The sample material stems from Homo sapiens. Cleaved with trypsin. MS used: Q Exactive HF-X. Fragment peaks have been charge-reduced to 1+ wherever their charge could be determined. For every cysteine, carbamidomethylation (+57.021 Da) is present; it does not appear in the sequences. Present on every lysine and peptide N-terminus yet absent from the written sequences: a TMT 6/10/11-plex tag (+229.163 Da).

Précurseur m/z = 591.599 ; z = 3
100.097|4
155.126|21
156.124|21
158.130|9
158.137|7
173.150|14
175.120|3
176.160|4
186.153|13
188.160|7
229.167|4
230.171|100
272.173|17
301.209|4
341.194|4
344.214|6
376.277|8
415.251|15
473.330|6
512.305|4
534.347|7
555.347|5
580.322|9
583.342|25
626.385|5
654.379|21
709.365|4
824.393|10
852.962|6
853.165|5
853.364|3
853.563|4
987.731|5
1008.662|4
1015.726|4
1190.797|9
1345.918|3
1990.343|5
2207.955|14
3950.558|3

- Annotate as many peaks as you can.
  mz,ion
175.120,y1 +R
272.173,y2 +P
344.214,b1 +N
415.251,b2 +A
512.305,b3 +P
583.342,b4 +A
654.379,b5 +A
341.194,y3-H3PO4
555.347,a4
626.385,a5
230.171,cleaved tag

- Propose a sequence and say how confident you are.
  NAPAAVDEGS(+79.97)IS(+79.97)PR
Confidence in the match: 99%

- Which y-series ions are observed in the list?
  y1 and y2.